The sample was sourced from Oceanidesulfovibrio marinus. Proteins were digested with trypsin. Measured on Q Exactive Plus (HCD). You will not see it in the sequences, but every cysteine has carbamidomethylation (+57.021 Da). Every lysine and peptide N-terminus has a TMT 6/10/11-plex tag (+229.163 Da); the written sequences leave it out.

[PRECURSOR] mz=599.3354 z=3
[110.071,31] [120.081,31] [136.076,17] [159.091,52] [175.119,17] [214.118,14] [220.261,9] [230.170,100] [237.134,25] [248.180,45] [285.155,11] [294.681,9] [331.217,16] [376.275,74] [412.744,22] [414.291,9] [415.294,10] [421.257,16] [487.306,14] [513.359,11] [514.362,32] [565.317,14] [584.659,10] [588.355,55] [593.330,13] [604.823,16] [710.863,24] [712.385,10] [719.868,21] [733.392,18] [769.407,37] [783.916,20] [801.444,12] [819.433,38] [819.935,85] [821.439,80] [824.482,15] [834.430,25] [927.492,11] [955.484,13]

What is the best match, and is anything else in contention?
TYAFGWPRPDK, 0.99

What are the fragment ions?
m/z 120.081: imm. F
m/z 136.076: imm. Y
m/z 159.091: imm. W
m/z 230.170: tag ion
m/z 294.681: y3(2+)
m/z 331.217: b1
m/z 376.275: y1
m/z 412.744: y5-17(2+)
m/z 421.257: y5(2+)
m/z 565.317: b3
m/z 588.355: y3
m/z 593.330: precursor-18(3+)
m/z 604.823: b8(2+)
m/z 710.863: b10(2+)
m/z 712.385: b4
m/z 733.392: y10(2+)
m/z 769.407: b5
m/z 824.482: y5-17
m/z 927.492: a6
m/z 955.484: b6

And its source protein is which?
Uncharacterized protein (E8L03_15310, A0ABX6NHV0), residues 165 to 175.

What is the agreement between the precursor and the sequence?
Theory gives m/z 599.3347; the error is then +1.2 ppm.

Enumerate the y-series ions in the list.
y1, y3, y5 and y10.

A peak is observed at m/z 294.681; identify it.
m/z 294.681 is y3(2+): the last 3 residues (PDK), charge 2+.